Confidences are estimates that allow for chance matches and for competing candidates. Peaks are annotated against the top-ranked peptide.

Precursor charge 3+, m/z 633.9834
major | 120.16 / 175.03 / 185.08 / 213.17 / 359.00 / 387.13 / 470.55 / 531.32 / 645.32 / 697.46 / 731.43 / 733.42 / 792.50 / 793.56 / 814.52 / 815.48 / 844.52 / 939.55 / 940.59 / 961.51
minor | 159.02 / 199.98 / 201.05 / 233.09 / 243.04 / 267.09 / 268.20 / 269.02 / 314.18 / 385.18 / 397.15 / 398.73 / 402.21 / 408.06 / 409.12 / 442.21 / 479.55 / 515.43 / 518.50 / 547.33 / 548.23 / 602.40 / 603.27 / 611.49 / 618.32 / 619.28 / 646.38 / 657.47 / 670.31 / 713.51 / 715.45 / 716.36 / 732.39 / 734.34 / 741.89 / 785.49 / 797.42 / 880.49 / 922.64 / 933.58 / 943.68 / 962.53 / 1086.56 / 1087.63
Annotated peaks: 175.03 y1 +R | 402.21 y3 +IN | 531.32 y4 +E | 645.32 y5 +N | 792.50 y6 +F | 939.55 y7 +F | 470.55 y7(2+) | 1086.56 y8 +F | 199.98 b1 +[+43.0058]-R | 515.43 b4 +AED | 715.45 b6 +LS | 814.52 b7 +V | 408.06 b7(2+) | 961.51 b8 +F | 385.18 y3-NH3 | 611.49 b5-NH3 | 398.73 b7-H2O(2+) | 120.16 imm. F | 646.38 y5 iso1
Likeliest peptide: [+43.0058]-RAEDLSVFFFNEINR (0.80)

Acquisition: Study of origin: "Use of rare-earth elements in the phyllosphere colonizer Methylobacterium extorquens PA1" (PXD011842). Derived from Methylorubrum extorquens PA1. Experimental condition: strain: PA1; material: bacterial cells. Proteins were digested with trypsin. MS instrument: Orbitrap Fusion | fragmentation: HCD. Fragment tolerance: 0.5 m/z.